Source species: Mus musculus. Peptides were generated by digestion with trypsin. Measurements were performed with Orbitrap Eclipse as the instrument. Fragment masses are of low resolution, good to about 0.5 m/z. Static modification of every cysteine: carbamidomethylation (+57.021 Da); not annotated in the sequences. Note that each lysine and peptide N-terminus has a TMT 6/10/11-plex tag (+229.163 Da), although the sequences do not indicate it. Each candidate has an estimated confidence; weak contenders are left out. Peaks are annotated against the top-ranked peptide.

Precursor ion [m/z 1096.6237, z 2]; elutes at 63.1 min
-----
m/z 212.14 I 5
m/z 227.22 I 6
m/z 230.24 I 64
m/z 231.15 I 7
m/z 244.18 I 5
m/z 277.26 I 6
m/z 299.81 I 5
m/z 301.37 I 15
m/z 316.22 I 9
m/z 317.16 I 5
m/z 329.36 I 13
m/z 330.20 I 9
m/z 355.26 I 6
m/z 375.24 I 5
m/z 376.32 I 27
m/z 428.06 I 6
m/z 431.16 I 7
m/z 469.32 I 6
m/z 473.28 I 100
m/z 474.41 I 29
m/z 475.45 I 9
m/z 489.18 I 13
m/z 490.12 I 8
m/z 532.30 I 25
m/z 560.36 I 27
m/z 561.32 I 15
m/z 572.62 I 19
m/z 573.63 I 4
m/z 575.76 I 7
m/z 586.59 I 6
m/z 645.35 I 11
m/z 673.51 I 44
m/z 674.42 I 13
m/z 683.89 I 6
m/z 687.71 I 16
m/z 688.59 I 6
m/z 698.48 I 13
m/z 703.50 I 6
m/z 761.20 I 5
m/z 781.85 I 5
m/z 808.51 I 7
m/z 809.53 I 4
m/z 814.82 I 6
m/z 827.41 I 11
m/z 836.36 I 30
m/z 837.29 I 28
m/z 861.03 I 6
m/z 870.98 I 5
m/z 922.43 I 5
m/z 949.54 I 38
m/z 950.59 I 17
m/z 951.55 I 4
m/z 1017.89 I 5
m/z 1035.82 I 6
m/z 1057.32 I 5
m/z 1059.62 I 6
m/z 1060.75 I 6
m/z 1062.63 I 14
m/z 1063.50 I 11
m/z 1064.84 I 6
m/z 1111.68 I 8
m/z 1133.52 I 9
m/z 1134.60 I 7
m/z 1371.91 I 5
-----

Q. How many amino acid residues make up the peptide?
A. 16 residues long.

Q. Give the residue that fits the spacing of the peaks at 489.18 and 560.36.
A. It works out to 71.18, which fits alanine (A) (residue mass 71.04).

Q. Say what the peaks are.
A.
m/z 376.32: y1 +K
m/z 473.28: y2 +P
m/z 572.62: y3 +V
m/z 687.71: y4 +D
m/z 1059.62: y8
m/z 329.36: b1 +V
m/z 489.18: b2 +C
m/z 560.36: b3 +A
m/z 673.51: b4 +L
m/z 836.36: b5 +Y
m/z 949.54: b6 +I
m/z 1062.63: b7 +L
m/z 1133.52: b8 +A
m/z 301.37: a1
m/z 532.30: a3
m/z 645.35: a4
m/z 808.51: a5
m/z 474.41: y2 13C
m/z 573.63: y3 13C
m/z 674.42: b4 13C
m/z 688.59: y4 13C
m/z 950.59: b6 13C
m/z 1063.50: b7 13C
m/z 1134.60: b8 13C

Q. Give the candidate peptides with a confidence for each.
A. VCALYILAGTVDDVPK
Reliability: 99%

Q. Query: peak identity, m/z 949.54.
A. m/z 949.54 is b6: the first 6 residues (VCALYI), charge 1+.

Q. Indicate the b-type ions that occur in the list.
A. b1, b2, b3, b4, b5, b6, b7 and b8.

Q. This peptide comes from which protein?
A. Malectin (Mlec, Q6ZQI3), residues 204 to 219.